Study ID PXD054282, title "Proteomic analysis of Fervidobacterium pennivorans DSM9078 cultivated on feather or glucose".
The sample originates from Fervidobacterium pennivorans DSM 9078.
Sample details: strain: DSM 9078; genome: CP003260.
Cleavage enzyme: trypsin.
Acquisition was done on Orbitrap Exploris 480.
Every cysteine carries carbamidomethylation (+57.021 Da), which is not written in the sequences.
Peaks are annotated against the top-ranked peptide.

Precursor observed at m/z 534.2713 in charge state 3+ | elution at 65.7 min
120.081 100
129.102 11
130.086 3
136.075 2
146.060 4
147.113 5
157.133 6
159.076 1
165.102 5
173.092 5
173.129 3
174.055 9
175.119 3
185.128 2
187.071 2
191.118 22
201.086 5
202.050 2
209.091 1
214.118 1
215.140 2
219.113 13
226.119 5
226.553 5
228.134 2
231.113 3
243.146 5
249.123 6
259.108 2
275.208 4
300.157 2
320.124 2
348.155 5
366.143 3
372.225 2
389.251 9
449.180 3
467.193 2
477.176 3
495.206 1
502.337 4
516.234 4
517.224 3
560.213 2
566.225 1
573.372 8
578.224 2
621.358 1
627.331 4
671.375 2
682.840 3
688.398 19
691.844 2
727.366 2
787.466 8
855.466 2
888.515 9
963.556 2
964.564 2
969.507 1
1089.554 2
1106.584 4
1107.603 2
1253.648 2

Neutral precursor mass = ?
1599.792 Da, which is the difference m/z − 1.00728 multiplied by 3.

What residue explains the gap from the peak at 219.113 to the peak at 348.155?
Between the peaks lies a gap of 129.042, matching glutamate (E), for which the residue mass is 129.043.

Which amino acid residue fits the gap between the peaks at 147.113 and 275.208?
The separation is 128.095, consistent with lysine (K) at residue mass 128.095.

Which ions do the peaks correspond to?
  147.113 y1
  275.208 y2
  389.251 y3
  502.337 y4
  573.372 y5
  688.398 y6
  787.466 y7
  888.515 y8
  1106.584 y9
  1253.648 y10
  627.331 y10^2+
  727.366 y12^2+
  219.113 b2
  348.155 b3
  129.102 y1-H2O
  130.086 y1-NH3
  372.225 y3-NH3
  671.375 y6-NH3
  1089.554 y9-NH3
  682.840 y11-H2O^2+
  191.118 a2
  157.133 internal AI-CO
  159.076 internal DA-CO
  173.092 internal AE-CO
  185.128 internal AI
  187.071 internal DA
  201.086 internal AE
  228.134 internal IN
  243.146 internal NK
  300.157 internal DAI
  320.124 internal W(+31.99)T
  366.143 internal FW(+31.99)
  449.180 internal FW(+31.99)T-H2O
  467.193 internal FW(+31.99)T
  566.225 internal AEFW(+31.99)
  120.081 Imm-F

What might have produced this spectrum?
{"FAEFW(+31.99)TVDAINKK": "good, 90%"}

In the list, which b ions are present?
b2 and b3.

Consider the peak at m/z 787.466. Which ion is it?
The peak at m/z 787.466 belongs to y7, i.e. the last 7 residues (VDAINKK), charge 1+.

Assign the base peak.
The peak at m/z 120.081 is Imm-F: the immonium ion of phenylalanine.

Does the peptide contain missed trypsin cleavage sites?
1 (after K12).